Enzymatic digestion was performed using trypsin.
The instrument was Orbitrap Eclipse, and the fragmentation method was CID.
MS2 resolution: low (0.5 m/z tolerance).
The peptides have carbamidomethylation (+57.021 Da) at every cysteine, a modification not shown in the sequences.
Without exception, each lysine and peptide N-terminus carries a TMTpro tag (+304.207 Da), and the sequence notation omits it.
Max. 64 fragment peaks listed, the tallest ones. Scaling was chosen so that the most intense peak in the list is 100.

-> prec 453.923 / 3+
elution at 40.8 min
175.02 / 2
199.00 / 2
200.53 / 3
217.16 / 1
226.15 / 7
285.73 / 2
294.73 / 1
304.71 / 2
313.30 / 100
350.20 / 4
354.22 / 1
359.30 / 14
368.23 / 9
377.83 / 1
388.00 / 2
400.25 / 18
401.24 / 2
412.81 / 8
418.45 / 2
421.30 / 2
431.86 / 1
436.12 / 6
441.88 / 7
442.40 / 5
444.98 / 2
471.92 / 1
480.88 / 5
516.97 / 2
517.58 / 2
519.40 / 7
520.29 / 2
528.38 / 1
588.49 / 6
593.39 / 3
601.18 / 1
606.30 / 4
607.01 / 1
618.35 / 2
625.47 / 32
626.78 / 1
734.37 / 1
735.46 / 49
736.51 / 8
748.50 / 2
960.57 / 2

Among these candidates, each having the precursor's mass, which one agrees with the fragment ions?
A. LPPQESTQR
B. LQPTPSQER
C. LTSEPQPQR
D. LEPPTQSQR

C, namely LTSEPQPQR. b and y ions matched: 4 for A, 6 for B, 14 for C and 3 for D.

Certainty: very high, 99%
Peak annotations: 400.25 y3, 625.47 y5, 313.30 y5²⁺, 519.40 b2, 606.30 b3, 735.46 b4, 368.23 b4²⁺, 960.57 b6, 480.88 b6²⁺, 593.39 b8²⁺, 588.49 b3-H2O, 359.30 b4-H2O²⁺, 401.24 y3 isotope, 520.29 b2 isotope, 736.51 b4 isotope